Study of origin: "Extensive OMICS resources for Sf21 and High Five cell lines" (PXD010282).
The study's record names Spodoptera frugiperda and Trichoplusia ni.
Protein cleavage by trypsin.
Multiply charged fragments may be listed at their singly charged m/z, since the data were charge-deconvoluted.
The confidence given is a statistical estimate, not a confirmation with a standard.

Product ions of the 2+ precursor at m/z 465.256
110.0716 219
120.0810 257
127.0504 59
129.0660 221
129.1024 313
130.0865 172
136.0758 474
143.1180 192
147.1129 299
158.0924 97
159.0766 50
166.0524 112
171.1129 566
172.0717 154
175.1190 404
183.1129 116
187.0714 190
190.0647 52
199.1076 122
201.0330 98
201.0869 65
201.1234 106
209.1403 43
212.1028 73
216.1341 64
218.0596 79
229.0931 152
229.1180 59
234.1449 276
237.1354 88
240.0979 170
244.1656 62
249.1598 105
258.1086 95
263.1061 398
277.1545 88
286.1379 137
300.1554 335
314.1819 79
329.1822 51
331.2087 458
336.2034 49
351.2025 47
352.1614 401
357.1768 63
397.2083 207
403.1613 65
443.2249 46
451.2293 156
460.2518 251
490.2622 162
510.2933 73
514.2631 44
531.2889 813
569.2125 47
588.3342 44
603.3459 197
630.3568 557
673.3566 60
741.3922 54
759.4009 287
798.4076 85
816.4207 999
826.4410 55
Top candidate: LGEVAEGVR - 99%
Modified residues: none | Calculated mass: 928.4978 Da | Share of listed intensity explained: 52% | Measured neutral mass: 928.497 Da | Order not fixed by the main ion series: G7-V8
Fragment matches: 175.1190 is y1; 331.2087 is y3; 460.2518 is y4; 531.2889 is y5; 630.3568 is y6; 759.4009 is y7; 816.4207 is y8; 171.1129 is b2; 300.1554 is b3; 158.0924 is y1-NH3; 314.1819 is y3-NH3; 443.2249 is y4-NH3; 514.2631 is y5-NH3; 741.3922 is y7-H2O; 798.4076 is y8-H2O; 143.1180 is a2; 159.0766 is internal GE-CO; 187.0714 is internal GE; 201.0869 is internal AE; 201.1234 is internal EV-CO; 229.1180 is internal EV; 240.0979 is internal AEG-H2O; 258.1086 is internal AEG; 286.1379 is internal GEV; 357.1768 is internal GEVA